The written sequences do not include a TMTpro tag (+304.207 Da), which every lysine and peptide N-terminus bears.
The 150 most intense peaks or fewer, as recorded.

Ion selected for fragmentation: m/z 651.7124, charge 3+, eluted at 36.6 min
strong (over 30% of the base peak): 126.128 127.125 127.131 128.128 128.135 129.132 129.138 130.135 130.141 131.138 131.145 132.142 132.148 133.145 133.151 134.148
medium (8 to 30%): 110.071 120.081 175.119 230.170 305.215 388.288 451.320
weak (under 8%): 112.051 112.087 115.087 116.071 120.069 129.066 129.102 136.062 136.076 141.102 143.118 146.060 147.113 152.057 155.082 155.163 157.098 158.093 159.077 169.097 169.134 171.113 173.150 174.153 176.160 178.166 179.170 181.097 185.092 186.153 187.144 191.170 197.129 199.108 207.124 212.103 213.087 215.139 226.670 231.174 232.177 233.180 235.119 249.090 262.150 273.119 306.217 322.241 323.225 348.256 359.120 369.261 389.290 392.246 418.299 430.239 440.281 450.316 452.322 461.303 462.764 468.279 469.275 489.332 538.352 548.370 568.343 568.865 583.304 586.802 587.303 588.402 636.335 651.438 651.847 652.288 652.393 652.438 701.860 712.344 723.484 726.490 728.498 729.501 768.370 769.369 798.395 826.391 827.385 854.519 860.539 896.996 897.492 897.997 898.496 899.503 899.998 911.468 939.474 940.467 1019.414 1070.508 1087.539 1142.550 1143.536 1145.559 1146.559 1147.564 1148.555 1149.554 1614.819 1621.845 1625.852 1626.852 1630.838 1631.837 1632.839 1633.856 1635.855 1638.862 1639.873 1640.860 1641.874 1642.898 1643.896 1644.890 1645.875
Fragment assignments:
- 451.320: y_1 +K
- 468.279: b_1 +Y
- 583.304: b_2 +D
- 712.344: b_3 +E
- 826.391: b_4 +N
- 939.474: b_5 +L
- 1070.508: b_6 +M
- 440.281: a_1
- 798.395: a_4
- 136.076: Y immonium
- 305.215: intact tag
- 126.128: reporter ion
- 127.125: reporter ion
- 127.131: reporter ion
- 128.128: reporter ion
- 128.135: reporter ion
- 129.132: reporter ion
- 129.138: reporter ion
- 130.135: reporter ion
- 130.141: reporter ion
- 131.138: reporter ion
- 131.145: reporter ion
- 132.142: reporter ion
- 132.148: reporter ion
- 133.145: reporter ion
- 133.151: reporter ion
- 134.148: reporter ion
- 306.217: intact tag+i
- 452.322: y_1+i
Matches:
- YDENLMKK | 99%
PTMs: only the fixed ones
Cleavages seen: 7 of 7
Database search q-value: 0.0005
Protein: Retinoic acid-induced protein 1 (RAI1, Q7Z5J4)
Residues: 141-148
Organism: Homo sapiens
Measured neutral mass: 1952.115 Da
Residues the ladder does not order: none

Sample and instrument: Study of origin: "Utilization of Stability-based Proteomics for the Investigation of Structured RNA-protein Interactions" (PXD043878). The sample is from Homo sapiens. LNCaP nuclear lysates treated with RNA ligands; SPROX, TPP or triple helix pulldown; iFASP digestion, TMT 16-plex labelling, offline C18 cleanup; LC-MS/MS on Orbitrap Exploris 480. Recorded for this sample: strain: LNCaP; material: nuclear lysate. enzyme=trypsin. Fragmentation was carried out by HCD, with Orbitrap Exploris 480 as the instrument.